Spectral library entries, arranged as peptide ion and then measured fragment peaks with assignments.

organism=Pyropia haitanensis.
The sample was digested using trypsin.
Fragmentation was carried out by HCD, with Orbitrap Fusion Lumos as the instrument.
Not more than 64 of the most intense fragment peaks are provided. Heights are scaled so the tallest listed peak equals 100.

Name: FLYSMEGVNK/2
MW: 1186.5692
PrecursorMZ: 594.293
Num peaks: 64
120.080 63 imm(F)
120.099 1
129.102 5 y1-18
136.075 28 imm(Y)
136.099 2
147.112 3 y1
159.091 4
175.118 2
178.231 3
219.081 2 int(SM)
223.108 4 int(YS-28)
226.119 5
233.165 100 a2
243.145 2 b2-18
244.129 5 y2-17
249.160 4 int(LY-28)
251.104 4 int(YS)
261.098 2
261.158 55 b2
277.154 1 int(LY)
286.140 1 int(EGV)
299.140 5
318.112 3 int(MEG)
327.137 2
348.122 2 int(SME)
360.225 5 y3
364.136 2
379.209 1
387.134 2
389.183 2
405.146 3 int(SMEG)
417.247 21 y4
424.216 2
476.220 4
486.207 4
493.226 2
504.215 4
511.227 2
528.280 3 y5-18
529.269 1 y5-17
546.291 14 y5
550.210 2
555.366 2
565.234 2
568.215 3
633.314 4
639.287 5
649.271 4
667.274 3
677.331 20 y6
741.436 4
746.351 3 y7-18
747.336 2 y7-17
748.341 7
749.333 1
764.363 52 y7
781.311 1
828.464 5
861.426 8
909.420 7 b8-18
927.428 96 b8
928.846 1
1024.476 1
1040.512 10 y9
ID confidence: almost certain